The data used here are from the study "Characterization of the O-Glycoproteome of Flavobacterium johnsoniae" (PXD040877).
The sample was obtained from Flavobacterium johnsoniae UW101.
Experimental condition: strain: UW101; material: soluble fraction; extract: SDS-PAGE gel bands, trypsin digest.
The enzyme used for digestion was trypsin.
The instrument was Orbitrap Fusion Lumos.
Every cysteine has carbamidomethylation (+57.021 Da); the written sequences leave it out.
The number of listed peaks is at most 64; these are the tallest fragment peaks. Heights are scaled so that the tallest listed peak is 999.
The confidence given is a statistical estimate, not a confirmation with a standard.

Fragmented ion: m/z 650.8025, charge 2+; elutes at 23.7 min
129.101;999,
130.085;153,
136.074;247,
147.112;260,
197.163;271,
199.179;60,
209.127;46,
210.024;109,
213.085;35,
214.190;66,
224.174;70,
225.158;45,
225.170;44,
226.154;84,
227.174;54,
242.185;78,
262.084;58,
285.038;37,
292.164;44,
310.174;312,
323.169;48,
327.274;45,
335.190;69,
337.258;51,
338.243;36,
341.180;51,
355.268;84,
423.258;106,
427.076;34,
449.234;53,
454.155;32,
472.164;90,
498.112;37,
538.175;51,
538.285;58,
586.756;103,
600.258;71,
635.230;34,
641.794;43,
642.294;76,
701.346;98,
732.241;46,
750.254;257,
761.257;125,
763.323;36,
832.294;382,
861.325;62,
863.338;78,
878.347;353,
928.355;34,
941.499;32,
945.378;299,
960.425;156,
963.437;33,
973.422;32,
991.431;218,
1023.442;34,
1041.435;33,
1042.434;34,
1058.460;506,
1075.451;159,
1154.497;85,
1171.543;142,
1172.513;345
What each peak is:
| m/z | ion |
|---|---|
| 129.10 | y1-H2O |
| 130.09 | y1-NH3 |
| 136.07 | Y immonium |
| 147.11 | y1 |
| 209.13 | b2-NH3 |
| 213.09 | int. PD |
| 226.15 | b2 |
| 292.16 | y2-H2O |
| 310.17 | y2 |
| 323.17 | b3-H2O |
| 341.18 | b3 |
| 423.26 | y3 |
| 472.16 | int. PDGSD |
| 538.29 | y4 |
| 586.76 | y10++ |
| 600.26 | b6 |
| 635.23 | int. PDGSDY |
| 641.79 | precursor-H2O++ |
| 642.29 | precursor-NH3++ |
| 701.35 | y5 |
| 763.32 | b7 |
| 861.33 | b8-NH3 |
| 878.35 | b8 |
| 960.43 | y8 |
| 963.44 | a9 |
| 973.42 | b9-H2O |
| 991.43 | b9 |
| 1075.45 | y9 |
| 1154.50 | b10 |
| 1172.51 | y10 |
Hits:
  KPDGSDYDIYK | 99%
Theoretical neutral mass: 1299.5983 Da
Error: -6.0 ppm
Explained intensity: 57%
Bonds covered: 8 of 10
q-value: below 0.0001
From protein: Candidate bifunctional family GT51 beta-glycosyltransferase/PBP transpeptidase (Candidate murein polymerase) Glycosyltransferase family 51 (Fjoh_0889, A5FLJ8)
Protein positions: 298-308
Species: Flavobacterium johnsoniae
Measured neutral mass: 1299.590 Da
Order not fixed by the main ion series: G4-D6